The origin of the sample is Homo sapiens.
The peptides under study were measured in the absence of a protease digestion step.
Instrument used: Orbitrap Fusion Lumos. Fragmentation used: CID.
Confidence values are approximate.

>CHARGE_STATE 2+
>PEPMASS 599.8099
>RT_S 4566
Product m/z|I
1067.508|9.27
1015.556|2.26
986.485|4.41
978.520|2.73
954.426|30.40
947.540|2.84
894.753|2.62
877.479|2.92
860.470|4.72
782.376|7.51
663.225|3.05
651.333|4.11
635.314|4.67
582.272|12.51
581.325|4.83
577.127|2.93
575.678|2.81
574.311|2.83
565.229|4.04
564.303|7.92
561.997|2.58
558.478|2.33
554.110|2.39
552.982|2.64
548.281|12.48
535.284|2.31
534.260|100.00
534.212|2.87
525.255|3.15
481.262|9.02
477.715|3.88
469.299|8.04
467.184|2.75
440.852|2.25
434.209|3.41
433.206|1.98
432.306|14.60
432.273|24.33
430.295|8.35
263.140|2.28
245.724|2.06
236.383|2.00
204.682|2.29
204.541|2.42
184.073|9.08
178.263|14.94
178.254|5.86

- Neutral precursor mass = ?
  From (m/z − 1.00728) × 2 we get 1197.605 Da.

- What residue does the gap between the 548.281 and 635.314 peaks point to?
  It works out to 87.033, which fits serine (S) (residue mass 87.032).

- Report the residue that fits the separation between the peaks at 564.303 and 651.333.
  Observed 87.030, residue mass 87.032, matched to serine (S).

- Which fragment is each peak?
  y5 (564.303); y6 +S (651.333); b5 (548.281); b6 +S (635.314); b7 +F (782.376); b9 +GD (954.426); b9++ (477.715); b10 +L (1067.508); b10++ (534.260); b10-H2O++ (525.255); internal FGDL (433.206)

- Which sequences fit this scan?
  HPVDVSFGDLL (very high, 99%)

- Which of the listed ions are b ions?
  b5, b6, b7, b9 and b10.

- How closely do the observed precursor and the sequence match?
  Expected m/z 599.8088; deviation +1.9 ppm.

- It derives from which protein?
  Peptidyl-glycine alpha-amidating monooxygenase (PAM, P19021), residues 274 to 284.